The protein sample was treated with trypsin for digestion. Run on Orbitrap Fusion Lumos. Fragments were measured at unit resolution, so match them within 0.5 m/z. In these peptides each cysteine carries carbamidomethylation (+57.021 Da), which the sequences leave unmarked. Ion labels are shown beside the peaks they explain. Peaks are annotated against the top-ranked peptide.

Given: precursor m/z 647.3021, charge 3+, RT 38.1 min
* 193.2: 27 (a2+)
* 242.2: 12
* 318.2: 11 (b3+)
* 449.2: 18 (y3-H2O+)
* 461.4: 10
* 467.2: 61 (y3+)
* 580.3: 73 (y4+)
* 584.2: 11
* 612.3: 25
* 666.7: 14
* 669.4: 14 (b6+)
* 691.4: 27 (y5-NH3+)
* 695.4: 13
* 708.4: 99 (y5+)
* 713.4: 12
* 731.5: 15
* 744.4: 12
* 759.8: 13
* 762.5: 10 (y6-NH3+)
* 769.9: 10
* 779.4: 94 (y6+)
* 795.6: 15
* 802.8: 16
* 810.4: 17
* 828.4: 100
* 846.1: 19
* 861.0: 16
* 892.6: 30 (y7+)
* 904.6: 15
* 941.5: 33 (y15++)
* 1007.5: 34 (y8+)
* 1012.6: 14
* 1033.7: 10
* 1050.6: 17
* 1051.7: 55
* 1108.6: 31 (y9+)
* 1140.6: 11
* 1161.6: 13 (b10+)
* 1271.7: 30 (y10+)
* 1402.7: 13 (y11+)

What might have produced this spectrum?
GYPGYMYTDLAQLYER (almost certain)

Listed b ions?
b3, b6 and b10.